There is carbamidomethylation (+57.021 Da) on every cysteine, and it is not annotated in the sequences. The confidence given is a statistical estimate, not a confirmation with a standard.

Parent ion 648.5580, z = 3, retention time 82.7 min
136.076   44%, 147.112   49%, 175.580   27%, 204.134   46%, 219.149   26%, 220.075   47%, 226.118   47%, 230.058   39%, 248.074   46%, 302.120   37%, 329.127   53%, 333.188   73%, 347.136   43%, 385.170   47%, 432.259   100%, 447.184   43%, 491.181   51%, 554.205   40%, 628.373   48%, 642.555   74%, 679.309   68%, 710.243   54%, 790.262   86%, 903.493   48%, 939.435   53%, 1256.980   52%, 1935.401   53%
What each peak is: no ion series assigned
Peptide: unknown
Precursor neutral mass: 1942.652 Da

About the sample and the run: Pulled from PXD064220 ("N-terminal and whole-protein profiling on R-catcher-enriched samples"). The sample was sourced from Homo sapiens. The sample: material: cell line lysate, R-catcher-enriched proteins; treatment: R-catcher pull-down (N-terminal arginylation binder); extract: whole-protein tryptic digest, high-pH RPLC fractionated; fraction: high-pH fraction 03. Digestion enzyme: trypsin. Acquired on Q Exactive with HCD.